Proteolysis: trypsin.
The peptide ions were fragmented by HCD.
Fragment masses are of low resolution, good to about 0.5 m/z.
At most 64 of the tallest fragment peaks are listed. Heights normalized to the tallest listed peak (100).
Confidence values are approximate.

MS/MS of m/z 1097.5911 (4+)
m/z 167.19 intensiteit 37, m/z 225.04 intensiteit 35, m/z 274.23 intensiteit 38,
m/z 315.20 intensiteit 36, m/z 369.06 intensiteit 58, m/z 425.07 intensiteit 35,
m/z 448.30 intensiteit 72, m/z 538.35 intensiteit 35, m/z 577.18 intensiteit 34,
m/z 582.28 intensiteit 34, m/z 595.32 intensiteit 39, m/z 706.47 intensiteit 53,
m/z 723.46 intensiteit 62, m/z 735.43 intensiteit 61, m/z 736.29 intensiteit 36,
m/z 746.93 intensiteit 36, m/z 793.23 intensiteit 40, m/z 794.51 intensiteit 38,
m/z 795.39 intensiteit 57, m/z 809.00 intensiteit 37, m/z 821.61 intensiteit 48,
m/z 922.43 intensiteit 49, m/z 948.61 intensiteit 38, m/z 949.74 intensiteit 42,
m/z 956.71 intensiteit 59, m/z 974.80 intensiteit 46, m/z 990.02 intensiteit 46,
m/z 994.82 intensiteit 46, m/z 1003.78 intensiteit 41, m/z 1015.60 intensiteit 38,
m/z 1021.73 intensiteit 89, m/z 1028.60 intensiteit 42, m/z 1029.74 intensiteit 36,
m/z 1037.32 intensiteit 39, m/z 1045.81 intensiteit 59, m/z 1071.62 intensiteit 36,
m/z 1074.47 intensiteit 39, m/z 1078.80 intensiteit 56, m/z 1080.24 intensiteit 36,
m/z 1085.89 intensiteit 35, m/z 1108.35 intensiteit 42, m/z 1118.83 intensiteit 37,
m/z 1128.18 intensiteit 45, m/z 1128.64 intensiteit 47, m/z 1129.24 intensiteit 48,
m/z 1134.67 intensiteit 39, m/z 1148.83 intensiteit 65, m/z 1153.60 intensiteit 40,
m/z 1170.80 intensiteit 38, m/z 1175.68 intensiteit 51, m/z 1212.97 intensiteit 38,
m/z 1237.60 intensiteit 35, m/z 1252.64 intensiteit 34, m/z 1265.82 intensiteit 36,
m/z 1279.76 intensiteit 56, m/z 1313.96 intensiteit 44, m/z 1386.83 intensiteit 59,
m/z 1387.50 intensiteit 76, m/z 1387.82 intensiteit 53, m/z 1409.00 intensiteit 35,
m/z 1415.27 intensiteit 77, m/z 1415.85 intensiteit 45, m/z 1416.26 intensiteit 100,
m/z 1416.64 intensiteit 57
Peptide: (+57.02)-LLSHSLLVTLAC(+57.02)HLPNDFTPAVHASLDKFLANVSTVLTSK
Certainty: 20%
Other candidates: LLSH(+57.02)SLLVTLAC(+57.02)HLPNDFTPAVHASLDKFLANVSTVLTSK (confidence 20%)
The site of the modification is ambiguous.
Peaks accounted for (best match): 448.30 [y4] | 595.32 [b5] | 735.43 [y7] | 736.29 [y7 13C] | 821.61 [b7] | 948.61 [y9] | 1134.67 [b10] | 1279.76 [y12] | 1386.83 [y26++]